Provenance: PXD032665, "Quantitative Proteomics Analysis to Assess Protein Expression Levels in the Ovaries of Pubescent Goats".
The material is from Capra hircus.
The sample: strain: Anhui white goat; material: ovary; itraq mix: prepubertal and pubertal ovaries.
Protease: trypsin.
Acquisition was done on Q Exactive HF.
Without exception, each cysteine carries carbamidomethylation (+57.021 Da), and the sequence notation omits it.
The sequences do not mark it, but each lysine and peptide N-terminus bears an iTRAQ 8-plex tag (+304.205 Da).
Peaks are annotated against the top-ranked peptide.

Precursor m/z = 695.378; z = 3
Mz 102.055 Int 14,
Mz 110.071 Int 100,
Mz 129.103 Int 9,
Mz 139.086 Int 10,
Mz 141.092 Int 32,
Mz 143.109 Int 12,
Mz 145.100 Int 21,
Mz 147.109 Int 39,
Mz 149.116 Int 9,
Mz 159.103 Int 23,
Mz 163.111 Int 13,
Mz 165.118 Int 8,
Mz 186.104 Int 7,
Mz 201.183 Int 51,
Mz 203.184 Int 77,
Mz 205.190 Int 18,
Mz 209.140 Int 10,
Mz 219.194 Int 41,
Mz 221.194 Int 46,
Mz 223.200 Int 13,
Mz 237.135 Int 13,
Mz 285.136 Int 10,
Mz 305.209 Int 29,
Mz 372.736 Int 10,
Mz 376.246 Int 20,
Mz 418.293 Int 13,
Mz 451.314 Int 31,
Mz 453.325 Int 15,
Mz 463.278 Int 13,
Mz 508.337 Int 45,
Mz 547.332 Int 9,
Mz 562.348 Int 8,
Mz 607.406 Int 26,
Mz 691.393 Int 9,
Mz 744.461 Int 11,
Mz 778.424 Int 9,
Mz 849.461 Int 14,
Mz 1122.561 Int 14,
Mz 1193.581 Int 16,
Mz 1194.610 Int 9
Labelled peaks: 451.314 is y1, 508.337 is y2, 607.406 is y3, 744.461 is y4, 372.736 is y4++, 376.246 is b1, 463.278 is b2, 562.348 is b3, 691.393 is b4, 778.424 is b5, 849.461 is b6, 1122.561 is b9, 1193.581 is b10, 102.055 is imm E, 110.071 is imm H
Proposed sequence: ASVESASGEAFHVGK
P(correct): 99%
Modified residues: only the fixed ones
Molecular formula: C77[13C]14H146N24[15N]2O29
Calculated monoisotopic mass: 2083.1159 Da
Backbone bonds with an ion: 12 of 14
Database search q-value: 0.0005
Termini: one end was not made by the enzyme
Order not shown by the fragments: S7-E9